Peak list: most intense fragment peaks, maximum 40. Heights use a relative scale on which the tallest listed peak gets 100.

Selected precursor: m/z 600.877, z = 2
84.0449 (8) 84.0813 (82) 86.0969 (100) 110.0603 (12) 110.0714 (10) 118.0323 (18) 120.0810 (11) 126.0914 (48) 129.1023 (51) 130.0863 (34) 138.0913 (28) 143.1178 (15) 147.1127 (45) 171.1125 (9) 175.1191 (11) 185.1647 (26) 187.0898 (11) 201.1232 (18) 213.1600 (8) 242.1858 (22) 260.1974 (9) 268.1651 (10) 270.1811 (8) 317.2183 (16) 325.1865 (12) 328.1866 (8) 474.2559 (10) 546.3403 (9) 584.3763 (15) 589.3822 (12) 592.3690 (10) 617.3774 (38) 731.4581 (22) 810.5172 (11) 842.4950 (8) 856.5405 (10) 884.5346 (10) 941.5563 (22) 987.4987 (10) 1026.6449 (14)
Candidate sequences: {"RYILAPK(ac)GLK": "90%"}
PTMs: acetylation on K7
Formula: C57H97N15O13
Calculated mass: 1199.7390 Da
Bond coverage: 5 of 9
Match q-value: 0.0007
Observed mass: 1199.739 Da
Ion assignments:
84.0449 (8)[unknown] 84.0813 (82)[imm. K-NH3] 86.0969 (100)[imm. L/I] 110.0603 (12)[unknown] 110.0714 (10)[unknown] 118.0323 (18)[unknown] 120.0810 (11)[unknown] 126.0914 (48)[imm. K(ac)-NH3] 129.1023 (51)[y1-H2O] 130.0863 (34)[y1-NH3] 138.0913 (28)[unknown] 143.1178 (15)[imm. K(ac)] 147.1127 (45)[y1] 171.1125 (9)[unknown] 175.1191 (11)[unknown] 185.1647 (26)[unknown] 187.0898 (11)[unknown] 201.1232 (18)[unknown] 213.1600 (8)[unknown] 242.1858 (22)[y2-H2O] 260.1974 (9)[y2] 268.1651 (10)[unknown] 270.1811 (8)[unknown] 317.2183 (16)[y3] 325.1865 (12)[int PK(ac)G] 328.1866 (8)[unknown] 474.2559 (10)[unknown] 546.3403 (9)[b4] 584.3763 (15)[y5] 589.3822 (12)[a5] 592.3690 (10)[p-NH3^2] 617.3774 (38)[b5] 731.4581 (22)[unknown] 810.5172 (11)[unknown] 842.4950 (8)[unknown] 856.5405 (10)[a7] 884.5346 (10)[b7] 941.5563 (22)[b8] 987.4987 (10)[unknown] 1026.6449 (14)[unknown]

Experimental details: Recorded for this sample: method: data-dependent acquisition. Digested with trypsin. Fragmentation = HCD.